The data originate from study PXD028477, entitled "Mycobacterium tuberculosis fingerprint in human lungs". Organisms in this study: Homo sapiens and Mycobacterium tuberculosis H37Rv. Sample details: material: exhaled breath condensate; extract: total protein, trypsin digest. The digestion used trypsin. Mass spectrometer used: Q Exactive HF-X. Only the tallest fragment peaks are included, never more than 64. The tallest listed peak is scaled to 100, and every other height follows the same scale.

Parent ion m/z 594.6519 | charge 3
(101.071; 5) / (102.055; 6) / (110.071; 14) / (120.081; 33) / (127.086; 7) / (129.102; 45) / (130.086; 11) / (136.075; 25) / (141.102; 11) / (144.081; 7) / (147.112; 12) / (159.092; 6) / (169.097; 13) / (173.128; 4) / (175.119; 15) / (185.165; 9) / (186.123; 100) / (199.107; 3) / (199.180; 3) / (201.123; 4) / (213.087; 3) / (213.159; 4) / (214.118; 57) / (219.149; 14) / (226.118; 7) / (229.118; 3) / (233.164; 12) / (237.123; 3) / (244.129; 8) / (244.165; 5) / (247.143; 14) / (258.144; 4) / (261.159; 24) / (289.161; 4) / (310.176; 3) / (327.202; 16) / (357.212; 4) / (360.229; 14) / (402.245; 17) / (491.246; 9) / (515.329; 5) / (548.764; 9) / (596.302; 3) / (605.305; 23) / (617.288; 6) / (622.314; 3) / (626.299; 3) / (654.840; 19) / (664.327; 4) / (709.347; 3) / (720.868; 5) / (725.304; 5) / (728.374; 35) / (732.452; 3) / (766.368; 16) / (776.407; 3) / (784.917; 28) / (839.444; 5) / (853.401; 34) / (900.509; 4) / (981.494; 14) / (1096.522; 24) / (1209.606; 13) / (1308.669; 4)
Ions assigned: 120.081 is immonium F, 129.102 is y1-18, 130.086 is y1-17, 147.112 is y1, 185.165 is int. VI-28, 186.123 is a2, 201.123 is int. ID-28, 213.159 is int. VI, 214.118 is b2, 219.149 is int. FV-28, 229.118 is int. ID, 233.164 is int. IF-28, 244.129 is int. DK, 247.143 is int. FV, 261.159 is int. IF, 310.176 is b3-17, 327.202 is b3, 357.212 is int. IDK, 360.229 is int. VIF, 491.246 is y9(2+), 548.764 is y10(2+), 596.302 is y11-18(2+), 605.305 is y11(2+), 622.314 is y5, 654.840 is y12(2+), 709.347 is y6, 728.374 is y13(2+), 766.368 is y7, 776.407 is y14-17(2+), 784.917 is y14(2+), 853.401 is y8, 981.494 is y9, 1096.522 is y10, 1209.606 is y11, 1308.669 is y12
Candidate: NVIFVIDKSGSMMGRK (prob. 0.99)
Modifications: none; Molecular formula: C77H132N22O22S2; Theoretical neutral mass: 1780.9328 Da; Mass error: +0.6 ppm; Explained intensity: 76%; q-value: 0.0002; Stretches of unproven order: N1-V2, M12-R15